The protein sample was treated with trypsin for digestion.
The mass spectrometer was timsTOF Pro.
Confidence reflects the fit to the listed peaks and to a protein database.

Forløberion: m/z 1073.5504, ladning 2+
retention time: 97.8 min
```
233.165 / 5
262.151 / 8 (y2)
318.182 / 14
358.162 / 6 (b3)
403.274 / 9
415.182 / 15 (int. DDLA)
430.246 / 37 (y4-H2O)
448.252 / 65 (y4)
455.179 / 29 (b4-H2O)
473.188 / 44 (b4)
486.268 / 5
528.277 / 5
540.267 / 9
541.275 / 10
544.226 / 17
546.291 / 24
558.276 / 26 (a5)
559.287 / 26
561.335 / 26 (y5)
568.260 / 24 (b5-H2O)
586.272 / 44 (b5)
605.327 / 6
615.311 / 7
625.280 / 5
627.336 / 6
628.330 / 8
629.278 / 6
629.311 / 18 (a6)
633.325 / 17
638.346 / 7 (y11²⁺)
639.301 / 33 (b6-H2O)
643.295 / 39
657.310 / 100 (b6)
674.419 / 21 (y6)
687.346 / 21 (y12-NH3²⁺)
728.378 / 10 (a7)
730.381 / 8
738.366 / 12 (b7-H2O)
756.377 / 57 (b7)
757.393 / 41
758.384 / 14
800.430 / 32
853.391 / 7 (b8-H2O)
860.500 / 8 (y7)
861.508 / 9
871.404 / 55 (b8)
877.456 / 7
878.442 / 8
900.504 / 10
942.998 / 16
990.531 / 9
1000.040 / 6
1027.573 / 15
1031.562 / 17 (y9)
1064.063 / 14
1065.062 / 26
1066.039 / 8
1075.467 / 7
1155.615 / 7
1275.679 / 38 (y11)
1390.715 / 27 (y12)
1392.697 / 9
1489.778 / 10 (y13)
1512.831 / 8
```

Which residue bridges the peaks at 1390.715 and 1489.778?
The difference is 99.063, which corresponds to valine (V), residue mass 99.068.

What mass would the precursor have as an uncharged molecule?
It is 2145.086 Da, since (m/z − 1.00728) × 2 gives that value.

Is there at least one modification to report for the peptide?
No.

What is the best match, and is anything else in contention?
EIDDLAVDPFGNWLISVSR (very high)
Another precursor seems to contribute: FLGLDSPFLQQVLQEPWK/2 at m/z 1073.08, with b3 318.18, b5 546.29, y4 559.29, b6 633.33, b7 730.38, y6 800.43, b9 990.53, y9 1155.62, y12 1512.83